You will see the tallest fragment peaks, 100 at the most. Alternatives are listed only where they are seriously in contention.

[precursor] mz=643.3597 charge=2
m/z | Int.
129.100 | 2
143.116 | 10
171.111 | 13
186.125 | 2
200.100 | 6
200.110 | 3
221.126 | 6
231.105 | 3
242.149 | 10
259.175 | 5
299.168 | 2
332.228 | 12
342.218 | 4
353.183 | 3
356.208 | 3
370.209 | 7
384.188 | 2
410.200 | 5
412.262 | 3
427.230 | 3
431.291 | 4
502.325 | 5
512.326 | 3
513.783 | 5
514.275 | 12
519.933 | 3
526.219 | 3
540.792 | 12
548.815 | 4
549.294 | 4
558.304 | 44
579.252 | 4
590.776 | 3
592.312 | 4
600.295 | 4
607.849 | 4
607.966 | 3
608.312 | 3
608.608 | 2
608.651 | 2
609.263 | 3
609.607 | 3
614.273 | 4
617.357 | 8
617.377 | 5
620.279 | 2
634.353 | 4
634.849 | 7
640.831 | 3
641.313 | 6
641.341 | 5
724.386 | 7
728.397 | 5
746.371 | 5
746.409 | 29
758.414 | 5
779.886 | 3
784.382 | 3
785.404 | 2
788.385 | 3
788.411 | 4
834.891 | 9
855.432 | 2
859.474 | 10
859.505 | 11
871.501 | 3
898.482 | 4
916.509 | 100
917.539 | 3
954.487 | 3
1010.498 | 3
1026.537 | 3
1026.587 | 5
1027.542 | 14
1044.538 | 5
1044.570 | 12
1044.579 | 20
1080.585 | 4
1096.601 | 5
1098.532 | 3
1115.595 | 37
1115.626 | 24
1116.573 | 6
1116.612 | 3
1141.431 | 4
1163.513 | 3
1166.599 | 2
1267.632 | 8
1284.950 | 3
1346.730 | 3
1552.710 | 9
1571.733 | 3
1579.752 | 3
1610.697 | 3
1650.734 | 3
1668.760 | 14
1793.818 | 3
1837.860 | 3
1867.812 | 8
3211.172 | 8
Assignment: AVAQGIEDAVGKK (99%)
Mods: none | Molecular formula: C55H96N16O19 | Monoisotopic mass: 1284.7038 Da | Precursor mass error: +0.8 ppm | Matched intensity: 54% | Bond coverage: 10 of 12 | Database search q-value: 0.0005 | Precursor neutral mass: 1284.705 Da
Explained peaks:
916.509,y9
558.304,y11++
1115.595,y11
746.409,y7
1027.542,y10-NH3
171.111,b2
1044.570,y10
514.275,y10-NH3++
332.228,y3
859.474,y8
242.149,b3
143.116,a2
617.357,y6
370.209,b4
634.849,p-NH3++
200.100,int AQ
513.783,y10-H2O++
410.200,b5-NH3
728.397,y7-H2O
898.482,y9-H2O
549.294,y11-H2O++
607.849,y12++
431.291,y4
634.353,p-H2O++
427.230,b5
784.382,b8
954.487,b10
1026.537,y10-H2O
353.183,b4-NH3
129.100,y1-H2O
855.432,b9
186.125,int GK

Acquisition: The digesting enzyme was trypsin. Note that the instrument was Q Exactive HF.